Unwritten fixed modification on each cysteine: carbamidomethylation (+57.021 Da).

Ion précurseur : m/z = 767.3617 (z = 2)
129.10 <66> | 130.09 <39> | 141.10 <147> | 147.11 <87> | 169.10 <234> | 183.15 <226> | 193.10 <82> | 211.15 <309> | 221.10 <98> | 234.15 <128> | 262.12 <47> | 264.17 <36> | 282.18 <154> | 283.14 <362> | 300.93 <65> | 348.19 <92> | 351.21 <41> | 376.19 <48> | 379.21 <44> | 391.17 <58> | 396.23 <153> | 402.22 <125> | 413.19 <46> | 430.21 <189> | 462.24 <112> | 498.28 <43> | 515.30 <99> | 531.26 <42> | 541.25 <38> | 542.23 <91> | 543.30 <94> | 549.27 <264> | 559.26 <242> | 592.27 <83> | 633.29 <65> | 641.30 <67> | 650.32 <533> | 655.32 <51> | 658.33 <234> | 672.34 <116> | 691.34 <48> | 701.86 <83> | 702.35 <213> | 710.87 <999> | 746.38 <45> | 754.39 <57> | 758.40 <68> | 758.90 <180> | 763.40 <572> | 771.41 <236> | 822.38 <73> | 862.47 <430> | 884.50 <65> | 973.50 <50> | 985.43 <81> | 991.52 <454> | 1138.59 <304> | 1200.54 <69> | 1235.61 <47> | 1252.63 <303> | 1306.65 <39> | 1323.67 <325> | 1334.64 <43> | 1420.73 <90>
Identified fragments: 549.27: b5, 221.10: b2, 147.11: y1, 592.27: y5, 193.10: a2, 822.38: y7, 1200.54: y10, 129.10: y1-H2O, 691.34: y6, 376.19: y3, 531.26: b5-H2O, 130.09: y1-NH3
Peptide matches: {"GYLSQYMVTDNDK": 0.90}
Modified residues: none
Error: +17.7 ppm
Explained intensity: 10%
Bonds covered: 8 of 12
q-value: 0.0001
Neutral mass: 1532.709 Da
Probably co-isolated: IPANFEVITSNNSK, 2+, precursor 767.41. Ions: 211.15: b2, 234.15: y2, 282.18: b3, 348.19: y3, 396.23: b4, 462.24: y4, 543.30: b5, 650.32: y6, 672.34: b6, 763.40: y7, 771.41: b7, 862.47: y8, 884.50: b8, 991.52: y9, 1138.59: y10, 1252.63: y11, 1323.67: y12, 1420.73: y13

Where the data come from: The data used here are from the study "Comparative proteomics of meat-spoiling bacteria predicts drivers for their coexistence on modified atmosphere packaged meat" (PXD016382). Conditions of this sample: material: bacterial cells; medium: meat simulation medium; time: exponential growth phase. Proteins were digested with trypsin. Instrument and fragmentation method: Q Exactive HF-X, HCD.